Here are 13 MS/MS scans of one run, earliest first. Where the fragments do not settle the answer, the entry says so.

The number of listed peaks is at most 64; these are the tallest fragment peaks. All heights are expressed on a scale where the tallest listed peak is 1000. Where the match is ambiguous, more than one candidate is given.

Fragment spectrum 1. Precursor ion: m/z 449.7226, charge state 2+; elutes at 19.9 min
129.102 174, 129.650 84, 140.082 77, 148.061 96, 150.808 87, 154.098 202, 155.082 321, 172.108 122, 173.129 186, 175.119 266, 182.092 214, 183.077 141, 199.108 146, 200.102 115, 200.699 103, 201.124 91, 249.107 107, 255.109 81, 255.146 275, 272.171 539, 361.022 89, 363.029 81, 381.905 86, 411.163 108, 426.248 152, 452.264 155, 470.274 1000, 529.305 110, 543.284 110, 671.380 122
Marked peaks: y_4 = 470.274, y_2 = 272.171, y_2-NH3 = 255.146, y_1 = 175.119, b_2-H2O = 182.092, y_4-H2O = 452.264, internal PT = 199.108, b_2-NH3 = 183.077, a_2 = 172.108, b_2 = 200.102, b_4-H2O = 411.163
Proposed peptides: {"QANDPTPR": 0.95}
Mods: none | Monoisotopic mass: 897.4304 Da | Observed mass: 897.431 Da

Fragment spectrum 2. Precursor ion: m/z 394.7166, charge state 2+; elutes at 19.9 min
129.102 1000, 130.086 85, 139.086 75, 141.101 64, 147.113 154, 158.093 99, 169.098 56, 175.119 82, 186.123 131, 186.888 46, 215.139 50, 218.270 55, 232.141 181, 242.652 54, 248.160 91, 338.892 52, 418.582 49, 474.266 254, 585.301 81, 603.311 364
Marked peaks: y_5 = 603.311, y_4 = 474.266, y_2 = 232.141, b_2 = 186.123, y_1-NH3 = 158.093, y_1 = 175.119, y_5-H2O = 585.301, b_2-NH3 = 169.098
Proposed peptides: {"KGEEIGR": 0.95}
Mods: none | Monoisotopic mass: 787.4188 Da | Observed mass: 787.419 Da

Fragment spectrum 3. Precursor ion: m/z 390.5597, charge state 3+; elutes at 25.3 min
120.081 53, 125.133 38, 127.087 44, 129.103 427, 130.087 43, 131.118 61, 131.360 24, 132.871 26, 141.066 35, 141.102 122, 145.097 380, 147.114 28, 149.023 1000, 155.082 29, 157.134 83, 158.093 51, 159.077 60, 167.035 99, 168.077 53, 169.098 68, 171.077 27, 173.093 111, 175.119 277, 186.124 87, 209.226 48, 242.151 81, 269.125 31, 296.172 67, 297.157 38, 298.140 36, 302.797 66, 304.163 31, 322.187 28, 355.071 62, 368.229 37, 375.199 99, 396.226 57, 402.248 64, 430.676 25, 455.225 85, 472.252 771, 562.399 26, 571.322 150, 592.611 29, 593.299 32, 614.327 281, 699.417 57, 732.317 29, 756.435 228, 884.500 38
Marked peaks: y_4 = 472.252, a_2 = 145.097, y_1 = 175.119, y_7 = 756.435, y_5 = 571.322, internal PA-CO = 141.102, b_2 = 173.093, y_3 = 375.199, internal GK = 186.124, y_4-NH3 = 455.225, internal IQ = 242.151, internal PA = 169.098, y_6 = 699.417, b_4-H2O = 396.226, y_1-NH3 = 158.093, y_8 = 884.500, internal PAE = 298.140, y_2 = 304.163, b_2-H2O = 155.082
Proposed peptides: {"TAIQGKVPAER": 0.99}
Mods: none | Monoisotopic mass: 1168.6564 Da | Source protein: Hydrophobic surface binding protein A-domain-containing protein (ALT_0314, A0AAN6BRX2) | Observed mass: 1168.657 Da

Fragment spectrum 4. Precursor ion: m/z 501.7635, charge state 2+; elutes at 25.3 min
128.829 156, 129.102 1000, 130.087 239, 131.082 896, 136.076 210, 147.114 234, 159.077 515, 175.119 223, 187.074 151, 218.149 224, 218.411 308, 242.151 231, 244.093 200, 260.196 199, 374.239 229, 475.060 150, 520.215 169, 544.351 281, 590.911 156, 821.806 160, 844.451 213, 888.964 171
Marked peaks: y_1-H2O = 129.102, a_2 = 131.082, b_2 = 159.077, y_6 = 544.351, y_1-NH3 = 130.087, y_1 = 147.114, internal AGI = 242.151, y_4 = 374.239, y_2 = 218.149, y_10 = 844.451, internal AGD = 244.093
Proposed peptides: {"SAGDGAGIGVAK": 0.90}
Mods: none | Monoisotopic mass: 1001.5142 Da | Observed mass: 1001.512 Da

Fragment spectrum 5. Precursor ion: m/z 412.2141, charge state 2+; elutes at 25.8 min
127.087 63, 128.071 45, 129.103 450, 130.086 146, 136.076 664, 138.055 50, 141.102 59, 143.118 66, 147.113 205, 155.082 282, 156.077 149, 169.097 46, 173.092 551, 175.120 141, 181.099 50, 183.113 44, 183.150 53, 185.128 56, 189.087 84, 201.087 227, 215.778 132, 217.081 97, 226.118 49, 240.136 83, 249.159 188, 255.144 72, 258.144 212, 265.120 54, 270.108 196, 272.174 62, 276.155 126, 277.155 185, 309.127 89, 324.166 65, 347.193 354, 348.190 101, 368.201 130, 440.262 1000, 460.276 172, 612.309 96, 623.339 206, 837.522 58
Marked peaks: Y immonium = 136.076, a_2 = 173.092, y_1-H2O = 129.103, y_3 = 347.193, b_2 = 201.087, y_2-H2O = 258.144, y_5 = 623.339, y_1 = 147.113, internal YL-CO = 249.159, internal YL = 277.155, y_4 = 460.276, y_1-NH3 = 130.086, y_2 = 276.155, internal YLA = 348.190, internal LA = 185.128
Proposed peptides: {"AEYLAEK": 0.99}
Mods: none | Monoisotopic mass: 822.4123 Da | Observed mass: 822.414 Da

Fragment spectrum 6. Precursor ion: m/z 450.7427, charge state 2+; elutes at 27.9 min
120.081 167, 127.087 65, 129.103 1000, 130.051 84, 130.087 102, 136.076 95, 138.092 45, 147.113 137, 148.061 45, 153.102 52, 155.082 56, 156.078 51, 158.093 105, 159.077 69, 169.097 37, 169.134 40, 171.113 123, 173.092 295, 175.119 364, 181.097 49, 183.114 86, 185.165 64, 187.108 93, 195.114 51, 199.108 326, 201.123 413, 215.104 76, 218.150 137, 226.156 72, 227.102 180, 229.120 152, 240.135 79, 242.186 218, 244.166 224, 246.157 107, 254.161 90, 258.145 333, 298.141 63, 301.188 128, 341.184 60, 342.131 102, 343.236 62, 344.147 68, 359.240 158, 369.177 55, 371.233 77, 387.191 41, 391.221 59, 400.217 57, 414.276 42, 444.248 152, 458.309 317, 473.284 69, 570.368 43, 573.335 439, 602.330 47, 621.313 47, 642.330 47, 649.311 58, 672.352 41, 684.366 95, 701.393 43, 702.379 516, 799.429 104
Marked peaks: y_6 = 702.379, y_5 = 573.335, y_1 = 175.119, b_2 = 199.108, y_4 = 458.309, y_3 = 359.240, a_2 = 171.113, y_2 = 246.157, y_1-NH3 = 158.093, y_7 = 799.429, internal PED = 342.131, y_6-H2O = 684.366, internal EDV = 344.147, y_7++ = 400.217, b_2-H2O = 181.097
Proposed peptides: {"TPEDVIAR": 0.99}
Mods: none | Monoisotopic mass: 899.4712 Da | Observed mass: 899.471 Da

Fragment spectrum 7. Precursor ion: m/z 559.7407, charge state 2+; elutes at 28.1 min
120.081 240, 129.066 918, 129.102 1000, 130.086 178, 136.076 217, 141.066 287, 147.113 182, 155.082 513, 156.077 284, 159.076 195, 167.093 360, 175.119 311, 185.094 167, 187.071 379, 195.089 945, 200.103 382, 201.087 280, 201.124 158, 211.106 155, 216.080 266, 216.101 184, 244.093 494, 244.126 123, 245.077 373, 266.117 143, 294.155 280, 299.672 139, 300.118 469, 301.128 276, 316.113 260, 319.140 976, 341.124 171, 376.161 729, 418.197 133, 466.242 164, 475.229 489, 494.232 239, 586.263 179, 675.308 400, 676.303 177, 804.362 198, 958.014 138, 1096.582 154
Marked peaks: y_2 = 319.140, b_2 = 129.066, y_3 = 376.161, internal GAD = 244.093, y_4 = 475.229, y_6 = 675.308, b_3 = 200.103, internal VGH = 294.155, y_2-H2O = 301.128, internal ADE = 316.113, Y immonium = 136.076, y_5-H2O = 586.263
Proposed peptides: {"AGADEAEVGHY": 0.99}
Mods: none | Monoisotopic mass: 1117.4676 Da | Observed mass: 1117.467 Da

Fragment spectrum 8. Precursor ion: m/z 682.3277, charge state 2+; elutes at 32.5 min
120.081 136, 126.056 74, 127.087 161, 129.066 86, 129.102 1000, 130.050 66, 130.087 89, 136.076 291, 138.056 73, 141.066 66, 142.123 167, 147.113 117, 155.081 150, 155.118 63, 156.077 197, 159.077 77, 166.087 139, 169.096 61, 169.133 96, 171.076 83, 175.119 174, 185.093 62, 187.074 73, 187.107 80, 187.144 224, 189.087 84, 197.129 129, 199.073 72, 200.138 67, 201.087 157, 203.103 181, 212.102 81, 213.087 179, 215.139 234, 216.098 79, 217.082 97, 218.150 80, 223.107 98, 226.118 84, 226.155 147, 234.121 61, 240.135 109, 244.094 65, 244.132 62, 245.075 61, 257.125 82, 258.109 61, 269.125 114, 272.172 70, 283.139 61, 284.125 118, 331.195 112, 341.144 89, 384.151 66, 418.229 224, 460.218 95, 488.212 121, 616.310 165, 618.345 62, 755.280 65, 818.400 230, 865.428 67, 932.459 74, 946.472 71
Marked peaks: y_1-H2O = 129.102, Y immonium = 136.076, y_4 = 418.229, a_2 = 127.087, b_2 = 155.081, y_1 = 147.113, b_3 = 269.125, y_1-NH3 = 130.087, y_2 = 218.150, y_9 = 932.459, y_2-H2O = 200.138, y_6 = 618.345
Proposed peptides: {"GPNYDAQSIAEAK": 0.95}
Mods: none | Monoisotopic mass: 1362.6416 Da | Observed mass: 1362.641 Da

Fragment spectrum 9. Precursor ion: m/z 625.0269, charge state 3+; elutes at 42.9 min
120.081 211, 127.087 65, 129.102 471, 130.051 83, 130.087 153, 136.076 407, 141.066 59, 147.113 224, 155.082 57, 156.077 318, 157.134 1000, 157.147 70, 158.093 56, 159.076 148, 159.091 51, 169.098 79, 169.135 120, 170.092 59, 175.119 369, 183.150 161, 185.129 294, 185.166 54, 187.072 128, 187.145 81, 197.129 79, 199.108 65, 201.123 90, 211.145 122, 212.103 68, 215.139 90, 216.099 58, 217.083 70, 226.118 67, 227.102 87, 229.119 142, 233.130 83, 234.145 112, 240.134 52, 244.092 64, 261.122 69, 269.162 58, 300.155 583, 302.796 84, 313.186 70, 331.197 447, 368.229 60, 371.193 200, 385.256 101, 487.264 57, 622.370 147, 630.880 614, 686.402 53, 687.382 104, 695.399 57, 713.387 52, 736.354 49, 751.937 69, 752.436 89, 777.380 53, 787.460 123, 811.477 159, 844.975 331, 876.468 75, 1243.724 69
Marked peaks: a_2 = 157.134, y_11++ = 630.880, b_3 = 300.155, y_1 = 175.119, y_15++ = 844.975, b_2 = 185.129, b_4 = 371.193, internal PL-CO = 183.150, y_7 = 811.477, internal DA-CO = 159.076, y_11-NH3++ = 622.370, internal ID = 229.119, internal DA = 187.072, y_14++ = 787.460, internal PL = 211.145, internal PV-CO = 169.135, y_3 = 385.256, internal ID-CO = 201.123, y_13++ M+1 = 752.436, internal EP = 227.102, internal PV = 197.129, y_13++ = 751.937, y_11-NH3 = 1243.724, internal EP-CO = 199.108, y_3-NH3 = 368.229, y_12++ = 695.399, y_1-NH3 = 158.093, y_12-H2O++ = 686.402
Proposed peptides: {"AIDAIEPPVRPSNKPLR": 0.99}
Mods: none | Monoisotopic mass: 1872.0581 Da | Observed mass: 1872.059 Da

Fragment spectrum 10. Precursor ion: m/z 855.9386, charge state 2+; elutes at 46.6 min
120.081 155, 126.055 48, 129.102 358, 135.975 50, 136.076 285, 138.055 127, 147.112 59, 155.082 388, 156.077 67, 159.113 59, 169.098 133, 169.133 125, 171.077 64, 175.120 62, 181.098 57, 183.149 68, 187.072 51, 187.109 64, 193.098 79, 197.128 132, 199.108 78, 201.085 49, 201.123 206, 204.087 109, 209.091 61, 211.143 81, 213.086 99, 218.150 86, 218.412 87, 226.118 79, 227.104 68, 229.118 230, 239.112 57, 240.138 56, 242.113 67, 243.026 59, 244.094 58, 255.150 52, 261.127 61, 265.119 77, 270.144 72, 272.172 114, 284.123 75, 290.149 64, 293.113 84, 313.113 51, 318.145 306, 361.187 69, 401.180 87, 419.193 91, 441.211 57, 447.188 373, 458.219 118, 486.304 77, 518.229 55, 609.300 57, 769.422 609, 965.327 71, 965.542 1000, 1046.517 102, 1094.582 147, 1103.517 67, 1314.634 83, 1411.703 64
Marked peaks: y_9 = 965.542, y_7 = 769.422, internal PGYE = 447.188, internal PGY = 318.145, Y immonium = 136.076, b_2 = 229.118, a_2 = 201.123, y_10 = 1094.582, y_2 = 272.172, internal APG = 226.118, y_4 = 486.304, internal PGE = 284.123, y_1 = 175.120
Proposed peptides: {"VEAPGYEPVPGETIPR": 0.99}
Mods: none | Monoisotopic mass: 1709.8625 Da | Observed mass: 1709.863 Da

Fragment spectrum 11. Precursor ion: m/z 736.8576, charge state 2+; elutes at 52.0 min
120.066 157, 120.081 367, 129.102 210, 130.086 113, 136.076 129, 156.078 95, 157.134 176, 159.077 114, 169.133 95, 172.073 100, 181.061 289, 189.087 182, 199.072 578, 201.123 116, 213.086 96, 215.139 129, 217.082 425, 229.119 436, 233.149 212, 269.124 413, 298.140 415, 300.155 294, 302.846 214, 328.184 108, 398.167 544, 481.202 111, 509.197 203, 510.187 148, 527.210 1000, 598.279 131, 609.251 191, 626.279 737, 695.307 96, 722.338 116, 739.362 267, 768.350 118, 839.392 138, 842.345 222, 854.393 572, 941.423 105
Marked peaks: internal PGNEE = 527.210, internal PGNEEV = 626.279, b_2-H2O = 199.072, internal PGNE = 398.167, b_2 = 217.082, b_3-H2O = 298.140, internal PGN = 269.124, internal IDA = 300.155, b_8 = 842.345, y_2 = 233.149, a_2 = 189.087, y_1 = 120.066, y_2-H2O = 215.139, internal VID = 328.184, b_9 = 941.423, b_7-H2O = 695.307
Proposed peptides: {"ESVPGNEEVIDAIT": 0.90}
Mods: none | Monoisotopic mass: 1471.7042 Da | Observed mass: 1471.701 Da

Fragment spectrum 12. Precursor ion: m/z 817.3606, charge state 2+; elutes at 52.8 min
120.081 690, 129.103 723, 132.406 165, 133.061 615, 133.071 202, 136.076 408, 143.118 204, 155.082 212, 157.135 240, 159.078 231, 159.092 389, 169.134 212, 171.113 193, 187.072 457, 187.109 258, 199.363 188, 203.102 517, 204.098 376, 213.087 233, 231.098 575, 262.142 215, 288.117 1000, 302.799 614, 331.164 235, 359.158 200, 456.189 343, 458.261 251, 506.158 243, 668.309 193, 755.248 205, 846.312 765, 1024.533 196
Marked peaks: b_3 = 288.117, y_1 = 133.061, b_2 = 231.098, a_2 = 203.102, y_2-NH3 = 187.072, W immonium = 159.092, y_2 = 204.098, internal PGWD = 456.189, internal DM(ox)QD = 506.158, a_4 = 331.164, b_2-H2O = 213.087, b_4 = 359.158
Proposed peptides: {"TEGAPGWDM(ox)QDLLAN": 0.80}
Observed mass: 1632.707 Da

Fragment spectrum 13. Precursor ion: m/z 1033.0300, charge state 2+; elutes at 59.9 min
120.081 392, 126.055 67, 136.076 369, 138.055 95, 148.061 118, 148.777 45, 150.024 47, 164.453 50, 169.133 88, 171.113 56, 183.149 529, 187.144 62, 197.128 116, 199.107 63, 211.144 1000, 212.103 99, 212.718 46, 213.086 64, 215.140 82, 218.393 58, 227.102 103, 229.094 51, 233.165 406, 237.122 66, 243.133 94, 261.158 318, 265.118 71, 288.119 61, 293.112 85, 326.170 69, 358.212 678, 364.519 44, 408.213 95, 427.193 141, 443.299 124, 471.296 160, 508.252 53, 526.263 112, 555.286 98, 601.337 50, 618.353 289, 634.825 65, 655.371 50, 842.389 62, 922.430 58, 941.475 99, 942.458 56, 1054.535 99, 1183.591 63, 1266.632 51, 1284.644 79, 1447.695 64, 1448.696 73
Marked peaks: internal PLF = 358.212, F immonium = 120.081, Y immonium = 136.076, y_5 = 618.353, internal PLFL = 471.296, internal PNSQ = 427.193, y_1 = 148.061, b_2 = 197.128, b_5 = 526.263, b_9 = 941.475, b_10 = 1054.535, internal PNSQK = 555.286, y_3 = 408.213, y_2-H2O = 243.133, a_2 = 169.133, b_12 = 1284.644, b_13 M+1 = 1448.696, b_13 = 1447.695, b_11 = 1183.591, internal TGE = 288.119, b_5-H2O = 508.252, b_12-H2O = 1266.632
Proposed peptides: {"VPNSQKTGEIETYPLFLE": 0.99}
Mods: none | Monoisotopic mass: 2064.0415 Da | Observed mass: 2064.045 Da

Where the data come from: Trypsin shaving of 1e9 conidia for 5 min at 37 C, filtered, acidified, dried; nanoLC (C18, 90 min gradient) on Q Exactive HF, Top15 DDA, positive mode. Sample conditions: material: conidial surface peptides (trypsin shaving); medium: potato dextrose agar. Digestion enzyme: trypsin. Instrument for these spectra: Q Exactive HF.